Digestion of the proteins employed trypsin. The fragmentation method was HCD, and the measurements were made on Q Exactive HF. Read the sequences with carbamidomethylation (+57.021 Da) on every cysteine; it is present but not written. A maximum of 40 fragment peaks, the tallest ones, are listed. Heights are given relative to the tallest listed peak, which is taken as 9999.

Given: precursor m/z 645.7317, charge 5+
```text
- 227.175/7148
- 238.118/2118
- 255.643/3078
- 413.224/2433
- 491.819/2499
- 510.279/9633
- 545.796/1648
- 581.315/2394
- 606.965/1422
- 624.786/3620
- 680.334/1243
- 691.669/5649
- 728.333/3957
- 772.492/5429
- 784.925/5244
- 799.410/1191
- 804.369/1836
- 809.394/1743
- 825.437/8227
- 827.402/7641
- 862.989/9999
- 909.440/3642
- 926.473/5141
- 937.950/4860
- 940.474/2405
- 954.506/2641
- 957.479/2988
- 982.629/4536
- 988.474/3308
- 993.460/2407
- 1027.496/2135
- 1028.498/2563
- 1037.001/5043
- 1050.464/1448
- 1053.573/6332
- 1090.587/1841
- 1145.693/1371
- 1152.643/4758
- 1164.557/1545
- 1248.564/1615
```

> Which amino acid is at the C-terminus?
R, that is, arginine.

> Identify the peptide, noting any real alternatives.
LLVFAGHTDVVPTGPLEQWHSDPFAPTHR 0.99

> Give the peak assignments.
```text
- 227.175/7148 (b2)
- 238.118/2118 (?)
- 255.643/3078 (y4 2+)
- 413.224/2433 (y3)
- 491.819/2499 (?)
- 510.279/9633 (y4)
- 545.796/1648 (?)
- 581.315/2394 (y5)
- 606.965/1422 (?)
- 624.786/3620 (?)
- 680.334/1243 (?)
- 691.669/5649 (y18 3+)
- 728.333/3957 (?)
- 772.492/5429 (?)
- 784.925/5244 (?)
- 799.410/1191 (?)
- 804.369/1836 (y13 2+)
- 809.394/1743 (?)
- 825.437/8227 (y7)
- 827.402/7641 (?)
- 862.989/9999 (?)
- 909.440/3642 (y15 2+)
- 926.473/5141 (?)
- 937.950/4860 (y16 2+)
- 940.474/2405 (?)
- 954.506/2641 (b9)
- 957.479/2988 (?)
- 982.629/4536 (?)
- 988.474/3308 (y17 2+)
- 993.460/2407 (?)
- 1027.496/2135 (y9)
- 1028.498/2563 (y9 isotope)
- 1037.001/5043 (y18 2+)
- 1050.464/1448 (?)
- 1053.573/6332 (b10)
- 1090.587/1841 (?)
- 1145.693/1371 (?)
- 1152.643/4758 (b11)
- 1164.557/1545 (y10)
- 1248.564/1615 (?)
```

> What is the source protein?
Succinyl-diaminopimelate desuccinylase (dapE, Q0KA02), residues 68 to 96.